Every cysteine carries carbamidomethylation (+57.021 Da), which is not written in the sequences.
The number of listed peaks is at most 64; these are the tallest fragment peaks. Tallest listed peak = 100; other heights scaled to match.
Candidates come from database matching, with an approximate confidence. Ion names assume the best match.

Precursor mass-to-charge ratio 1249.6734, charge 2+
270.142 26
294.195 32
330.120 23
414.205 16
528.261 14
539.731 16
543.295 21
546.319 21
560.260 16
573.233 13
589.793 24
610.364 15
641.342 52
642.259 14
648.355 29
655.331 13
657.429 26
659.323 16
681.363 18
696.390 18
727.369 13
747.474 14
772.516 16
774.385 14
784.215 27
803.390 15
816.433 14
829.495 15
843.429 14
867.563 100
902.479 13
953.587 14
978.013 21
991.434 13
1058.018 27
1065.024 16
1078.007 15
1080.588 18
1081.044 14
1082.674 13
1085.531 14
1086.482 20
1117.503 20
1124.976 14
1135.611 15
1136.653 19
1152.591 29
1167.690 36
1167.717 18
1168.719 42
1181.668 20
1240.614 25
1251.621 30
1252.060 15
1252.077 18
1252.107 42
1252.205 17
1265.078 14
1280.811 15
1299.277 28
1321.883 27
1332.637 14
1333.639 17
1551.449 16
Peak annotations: 657.429: y6, 867.563: y8 +PI, 1167.717: y11 +SNV, 1280.811: y12 +I, 1135.611: y21++, 528.261: b5, 641.342: b6 +L, 1117.503: b10
ID: VELN(deam)ALMTDETISNVPILILGNK - 60%; or other - 40%

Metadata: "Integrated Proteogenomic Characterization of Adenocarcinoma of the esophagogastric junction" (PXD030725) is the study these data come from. The sample is from Homo sapiens. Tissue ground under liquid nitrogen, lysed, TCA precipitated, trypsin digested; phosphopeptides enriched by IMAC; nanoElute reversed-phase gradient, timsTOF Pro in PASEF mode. Digestion: trypsin.